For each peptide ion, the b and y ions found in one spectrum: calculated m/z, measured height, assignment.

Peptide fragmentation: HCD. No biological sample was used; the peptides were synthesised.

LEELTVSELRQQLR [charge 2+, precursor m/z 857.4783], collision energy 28
175.119 -> I=51 "y1"
243.134 -> I=20 "b2"
288.203 -> I=6 "y2"
372.177 -> I=25 "b3"
485.261 -> I=7 "b4"
515.294 -> I=3 "y8^2+"
544.320 -> I=13 "y4"
564.828 -> I=7 "y9^2+"
586.308 -> I=10 "b5"
615.352 -> I=8 "y10^2+"
671.894 -> I=67 "y11^2+"
685.377 -> I=4 "b6"
700.421 -> I=3 "y5"
736.415 -> I=100 "y12^2+"
800.936 -> I=5 "y13^2+"
813.505 -> I=21 "y6"
901.451 -> I=3 "b8"
1029.580 -> I=6 "y8"
1170.636 -> I=6 "b10"
1426.754 -> I=4 "b12"
1471.823 -> I=3 "y12"
1539.838 -> I=25 "b13"

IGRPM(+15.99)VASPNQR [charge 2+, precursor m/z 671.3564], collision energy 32
171.113 -> I=28 "b2"
175.119 -> I=66 "y1"
327.214 -> I=100 "b3"
508.253 -> I=47 "y9^2+"
514.273 -> I=19 "y4"
601.305 -> I=15 "y5"
672.342 -> I=23 "y6"
741.408 -> I=11 "b7"
771.411 -> I=13 "y7"
828.440 -> I=34 "b8"
918.446 -> I=14 "y8"
1015.499 -> I=34 "y9"
1167.594 -> I=13 "b11"

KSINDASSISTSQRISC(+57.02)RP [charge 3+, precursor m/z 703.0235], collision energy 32
116.071 -> I=14 "y1"
216.134 -> I=16 "b2"
329.218 -> I=7 "b3"
443.261 -> I=8 "b4"
558.288 -> I=12 "b5"
596.296 -> I=10 "b12^2+"
596.299 -> I=10 "y10^2+"
629.325 -> I=6 "b6"
652.841 -> I=11 "y11^2+"
696.357 -> I=16 "y12^2+"
739.873 -> I=32 "y13^2+"
775.391 -> I=83 "y14^2+"
832.905 -> I=38 "y15^2+"
889.926 -> I=99 "y16^2+"
946.468 -> I=59 "y17^2+"
989.984 -> I=100 "y18^2+"

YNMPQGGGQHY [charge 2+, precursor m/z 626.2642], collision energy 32
182.081 -> I=8 "y1"
278.114 -> I=100 "b2"
319.140 -> I=18 "y2"
409.154 -> I=4 "b3"
422.191 -> I=32 "y8^2+"
487.711 -> I=4 "y9^2+"
504.220 -> I=4 "y4"
561.242 -> I=7 "y5"
618.263 -> I=36 "y6"
746.322 -> I=8 "y7"
843.374 -> I=99 "y8"
974.415 -> I=15 "y9"
1088.458 -> I=3 "y10"

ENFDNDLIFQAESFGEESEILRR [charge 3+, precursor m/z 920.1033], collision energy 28
175.119 -> I=5 "y1"
244.093 -> I=13 "b2"
391.161 -> I=5 "b3"
544.788 -> I=3 "y9^2+"
661.839 -> I=4 "y11^2+"
726.360 -> I=9 "y12^2+"
761.878 -> I=20 "y13^2+"
825.908 -> I=22 "y14^2+"
899.442 -> I=100 "y15^2+"
955.984 -> I=47 "y16^2+"
1012.526 -> I=27 "y17^2+"
1070.039 -> I=23 "y18^2+"
1127.061 -> I=19 "y19^2+"
1184.574 -> I=22 "y20^2+"
1258.109 -> I=20 "y21^2+"

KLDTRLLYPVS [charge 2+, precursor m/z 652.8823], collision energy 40
106.050 -> I=6 "y1"
205.118 -> I=16 "y2"
242.186 -> I=9 "b2"
302.171 -> I=71 "y3"
307.685 -> I=14 "b5^2+"
357.213 -> I=7 "b3"
364.227 -> I=14 "b6^2+"
420.769 -> I=20 "b7^2+"
465.234 -> I=11 "y4"
502.300 -> I=24 "b8^2+"
550.827 -> I=26 "b9^2+"
600.361 -> I=5 "b10^2+"
614.362 -> I=26 "b5"
727.446 -> I=24 "b6"
840.530 -> I=60 "b7"
847.504 -> I=10 "y7"
948.551 -> I=42 "y8"
1003.594 -> I=100 "b8"
1063.578 -> I=39 "y9"
1176.662 -> I=20 "y10"